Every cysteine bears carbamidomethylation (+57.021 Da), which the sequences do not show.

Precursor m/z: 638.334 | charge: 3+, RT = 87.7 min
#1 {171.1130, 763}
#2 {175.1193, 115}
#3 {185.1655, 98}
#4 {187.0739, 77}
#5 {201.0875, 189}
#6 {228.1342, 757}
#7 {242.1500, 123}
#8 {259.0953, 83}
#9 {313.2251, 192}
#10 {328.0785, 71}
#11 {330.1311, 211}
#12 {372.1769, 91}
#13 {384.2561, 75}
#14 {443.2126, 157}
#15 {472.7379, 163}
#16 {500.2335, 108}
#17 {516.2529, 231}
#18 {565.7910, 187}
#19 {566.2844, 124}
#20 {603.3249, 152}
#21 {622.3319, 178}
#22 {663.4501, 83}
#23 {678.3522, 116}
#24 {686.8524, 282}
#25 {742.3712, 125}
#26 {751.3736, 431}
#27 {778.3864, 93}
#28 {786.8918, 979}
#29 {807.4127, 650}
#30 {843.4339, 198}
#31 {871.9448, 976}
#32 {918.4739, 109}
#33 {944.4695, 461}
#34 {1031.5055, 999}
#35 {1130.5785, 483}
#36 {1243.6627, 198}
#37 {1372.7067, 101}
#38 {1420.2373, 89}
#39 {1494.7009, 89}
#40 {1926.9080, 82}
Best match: AVGLAEEIVSHGFQASAAR, 99%
Chemical formula: C83H133N25O27 | Calculated mass: 1911.9803 Da | Species: Ramazzottius varieornatus | Precursor neutral mass: 1911.980 Da | Residues whose order the peaks leave open: A1-V2, G12-F13, Q14-A18
Ions assigned:
y1 +R 175.1193
y6 603.3249
y8 +GF 807.4127
y9 +H 944.4695
y9(2+) 472.7379
y10 +S 1031.5055
y10(2+) 516.2529
y11 +V 1130.5785
y11(2+) 565.7910
y12 +I 1243.6627
y12(2+) 622.3319
y13 +E 1372.7067
y13(2+) 686.8524
y14(2+) +E 751.3736
y15(2+) +A 786.8918
y16(2+) +L 843.4339
y17(2+) +G 871.9448
b2 +AV 171.1130
b3 +G 228.1342
y14-H2O(2+) 742.3712
y15-NH3(2+) 778.3864
int AE 201.0875
int GLA 242.1500
int EE 259.0953
int AEE 330.1311
int EEI 372.1769
int LAEE 443.2126

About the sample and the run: The study's record names Ramazzottius varieornatus and Hypsibius exemplaris. The digest was prepared with trypsin. Instrument: Orbitrap Exploris 480; fragmentation: HCD.